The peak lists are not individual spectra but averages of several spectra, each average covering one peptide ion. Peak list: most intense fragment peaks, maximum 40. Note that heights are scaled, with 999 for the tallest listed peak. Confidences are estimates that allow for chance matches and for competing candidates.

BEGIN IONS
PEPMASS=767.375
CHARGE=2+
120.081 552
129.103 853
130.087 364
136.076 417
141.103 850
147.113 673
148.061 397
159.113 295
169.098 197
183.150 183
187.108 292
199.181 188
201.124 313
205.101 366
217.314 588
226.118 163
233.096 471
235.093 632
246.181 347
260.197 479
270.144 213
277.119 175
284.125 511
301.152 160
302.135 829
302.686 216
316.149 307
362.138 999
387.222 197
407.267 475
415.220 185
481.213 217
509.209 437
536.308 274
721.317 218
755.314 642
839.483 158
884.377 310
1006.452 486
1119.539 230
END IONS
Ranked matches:
1. VSDLIDYDDHTLK | 99%
Mods: none; Chemical formula: C67H104N16O25; Calculated monoisotopic mass: 1532.7359 Da; Intensity explained: 40%; Backbone bonds with an ion: 6 of 12; Protein match: Vitamin B12 transporter BtuB (btuB, P06129); Residues whose order the peaks leave open: V1-S2, D6-T11
Fragment matches: 129.10 is y_1-H2O, 302.14 is b_3, 147.11 is y_1, 284.13 is b_3-H2O, 1006.45 is y_8, 260.20 is y_2, 136.08 is imm. Y, 130.09 is y_1-NH3, 316.15 is int(SDL), 159.11 is a_2, 187.11 is b_2, 1119.54 is y_9, 169.10 is b_2-H2O, 387.22 is a_4, 415.22 is b_4

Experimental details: Source species: Escherichia coli. Which fragmentation method? HCD.